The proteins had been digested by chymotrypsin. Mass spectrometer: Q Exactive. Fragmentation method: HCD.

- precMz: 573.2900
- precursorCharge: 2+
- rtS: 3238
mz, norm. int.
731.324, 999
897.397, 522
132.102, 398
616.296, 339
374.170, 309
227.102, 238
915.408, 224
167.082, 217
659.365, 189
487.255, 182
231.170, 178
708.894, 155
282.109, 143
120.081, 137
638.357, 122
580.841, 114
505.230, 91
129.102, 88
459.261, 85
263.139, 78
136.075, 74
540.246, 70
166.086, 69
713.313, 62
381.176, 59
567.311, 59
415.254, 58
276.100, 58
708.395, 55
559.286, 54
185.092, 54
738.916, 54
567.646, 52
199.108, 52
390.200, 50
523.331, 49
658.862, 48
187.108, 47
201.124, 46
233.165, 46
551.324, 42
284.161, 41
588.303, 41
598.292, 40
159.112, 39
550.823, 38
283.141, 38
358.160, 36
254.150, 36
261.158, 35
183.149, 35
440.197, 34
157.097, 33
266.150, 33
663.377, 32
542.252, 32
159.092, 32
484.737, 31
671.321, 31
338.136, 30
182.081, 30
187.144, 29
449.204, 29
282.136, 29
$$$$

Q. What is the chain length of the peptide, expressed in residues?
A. The peptide has 10 residues.

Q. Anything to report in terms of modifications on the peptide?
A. Modifications to report: none.

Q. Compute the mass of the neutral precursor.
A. First m/z − 1.00728, then × 2: 1144.565 Da.

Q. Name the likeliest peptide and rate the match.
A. PEFLEDPSVL
Reliability: high
Not ruled out: none

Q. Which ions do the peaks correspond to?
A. 731.324 = b6 | 897.397 = b8-18 | 132.102 = y1 | 616.296 = b5 | 374.170 = b3 | 227.102 = b2 | 915.408 = b8 | 167.082 = int(PS-18) | 487.255 = b4 | 231.170 = y2 | 120.081 = imm. F | 505.230 = int(FLED) | 459.261 = a4 | 713.313 = b6-18 | 415.254 = y4 | 185.092 = int(PS) | 199.108 = a2 | 390.200 = int(EFL) | 187.108 = int(SV) | 233.165 = int(FL-28) | 284.161 = int(PSV) | 588.303 = a5 | 598.292 = b5-18 | 159.112 = int(SV-28) | 358.160 = int(LED) | 261.158 = int(FL) | 157.097 = int(PS-28) | 266.150 = int(PSV-18)

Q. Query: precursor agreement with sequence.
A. Theoretical m/z 573.2899; mass error +0.2 ppm.

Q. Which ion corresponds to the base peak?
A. The annotation at m/z 731.324 is b6, which stands for the first 6 residues (PEFLED), charge 1+.

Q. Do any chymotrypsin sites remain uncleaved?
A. Cleavage did not occur after F3 and L4; the total is 2.

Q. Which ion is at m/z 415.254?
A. That's y4 at m/z 415.254, in other words the last 4 residues (PSVL), charge 1+.